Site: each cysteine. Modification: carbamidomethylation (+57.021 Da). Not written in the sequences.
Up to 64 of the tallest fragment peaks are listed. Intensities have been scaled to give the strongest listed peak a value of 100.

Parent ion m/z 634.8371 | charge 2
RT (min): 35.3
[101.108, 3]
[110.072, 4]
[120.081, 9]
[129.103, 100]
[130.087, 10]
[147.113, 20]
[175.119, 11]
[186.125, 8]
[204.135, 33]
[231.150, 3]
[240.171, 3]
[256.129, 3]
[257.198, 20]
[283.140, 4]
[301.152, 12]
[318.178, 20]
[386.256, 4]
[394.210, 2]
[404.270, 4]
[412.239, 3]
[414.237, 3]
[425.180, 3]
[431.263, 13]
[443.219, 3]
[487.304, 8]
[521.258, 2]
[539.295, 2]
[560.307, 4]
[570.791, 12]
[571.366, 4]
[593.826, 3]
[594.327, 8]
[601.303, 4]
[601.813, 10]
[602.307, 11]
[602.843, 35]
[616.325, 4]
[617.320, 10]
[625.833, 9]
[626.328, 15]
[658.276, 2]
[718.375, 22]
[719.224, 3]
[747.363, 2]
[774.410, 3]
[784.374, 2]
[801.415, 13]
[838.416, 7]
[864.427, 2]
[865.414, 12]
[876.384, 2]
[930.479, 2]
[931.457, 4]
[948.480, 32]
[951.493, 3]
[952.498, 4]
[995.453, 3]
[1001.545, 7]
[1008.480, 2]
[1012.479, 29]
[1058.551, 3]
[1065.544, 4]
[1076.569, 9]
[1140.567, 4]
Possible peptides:
#1 KKFM(ox)GTELNGK | 0.99
Monoisotopic mass: 1267.6595 Da | Explained intensity: 78% | Bonds covered: 9 of 10 | Species: Homo sapiens | Observed mass: 1267.660 Da | Residues the ladder does not order: G5-T6
Peak labels:
- a1, 101.108
- immonium F, 120.081
- y1-H2O, 129.103
- y1-NH3, 130.087
- y1, 147.113
- y2-H2O, 186.125
- y2, 204.135
- b2-NH3, 240.171
- b2, 257.198
- y3-NH3, 301.152
- y3, 318.178
- b3-H2O, 386.256
- b3, 404.270
- y4-NH3, 414.237
- y4, 431.263
- b4-CH4SO, 487.304
- y5, 560.307
- y10^2, 570.791
- precursor-CH4SO^2, 602.843
- precursor-H2O^2, 625.833
- precursor-NH3^2, 626.328
- y7, 718.375
- y8-CH4SO, 801.415
- b7, 838.416
- y8, 865.414
- y9-CH4SO, 948.480
- b8, 951.493
- y9-NH3, 995.453
- b9-CH4SO, 1001.545
- y9, 1012.479
- b9, 1065.544
- y10, 1140.567

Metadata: Sample species: Homo sapiens. Sample details: material: cell line; strain: PEO1. Protein cleavage by trypsin. Note that fragmentation was by HCD.